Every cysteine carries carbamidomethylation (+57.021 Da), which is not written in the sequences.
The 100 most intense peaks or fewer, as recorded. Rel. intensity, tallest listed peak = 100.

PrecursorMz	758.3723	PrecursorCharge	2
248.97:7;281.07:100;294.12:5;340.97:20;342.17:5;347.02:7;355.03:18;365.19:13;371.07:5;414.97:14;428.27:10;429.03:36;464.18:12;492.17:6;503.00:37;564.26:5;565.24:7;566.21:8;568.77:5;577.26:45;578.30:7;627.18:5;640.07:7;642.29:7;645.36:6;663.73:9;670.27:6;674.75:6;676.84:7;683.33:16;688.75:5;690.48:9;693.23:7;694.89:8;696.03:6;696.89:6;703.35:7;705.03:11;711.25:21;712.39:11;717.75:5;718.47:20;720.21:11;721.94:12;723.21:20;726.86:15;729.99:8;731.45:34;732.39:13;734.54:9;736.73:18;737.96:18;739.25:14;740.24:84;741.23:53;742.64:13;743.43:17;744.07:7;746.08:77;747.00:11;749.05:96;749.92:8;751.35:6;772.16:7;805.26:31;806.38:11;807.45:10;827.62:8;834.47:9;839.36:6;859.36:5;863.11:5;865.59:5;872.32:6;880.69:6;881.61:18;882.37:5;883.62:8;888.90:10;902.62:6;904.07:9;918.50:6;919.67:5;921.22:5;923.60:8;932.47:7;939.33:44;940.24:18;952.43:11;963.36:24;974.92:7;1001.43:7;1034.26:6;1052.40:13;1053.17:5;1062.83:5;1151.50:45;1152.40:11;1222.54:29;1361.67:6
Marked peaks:
y3 294.12
y4-H2O 347.02
y4 365.19
y5 464.18
b5 564.26
y6 577.26
y6 M+1 578.30
a6 683.33
b6-H2O 693.23
b6 711.25
b6 M+1 712.39
precursor-H2O^2 749.05
y8 805.26
y8 M+1 806.38
b8 939.33
b8 M+1 940.24
y9 952.43
b9 1052.40
b10 1151.50
b10 M+1 1152.40
b11 1222.54
Peptide call: YADTLFDILVAGSM
Probability correct: 99%
Modified residues: none; Elemental formula: C69H106N14O22S; Taxon: Homo sapiens; Precursor neutral mass: 1514.730 Da; Order taken from the database: Y1-L5, D7-I8, G12-M14

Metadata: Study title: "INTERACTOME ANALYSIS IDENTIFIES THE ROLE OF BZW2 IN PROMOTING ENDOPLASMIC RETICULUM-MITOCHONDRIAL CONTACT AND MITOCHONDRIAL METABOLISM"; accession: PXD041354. Source organism: Homo sapiens. Experimental condition: strain: HEK293; material: cells; genotype: stable BZW2 expression; extract: anti-FLAG immunoprecipitation. Proteolysis was carried out with trypsin. Instrument and fragmentation method: Orbitrap Fusion, CID. The fragment scans are low resolution (about ±0.5 m/z).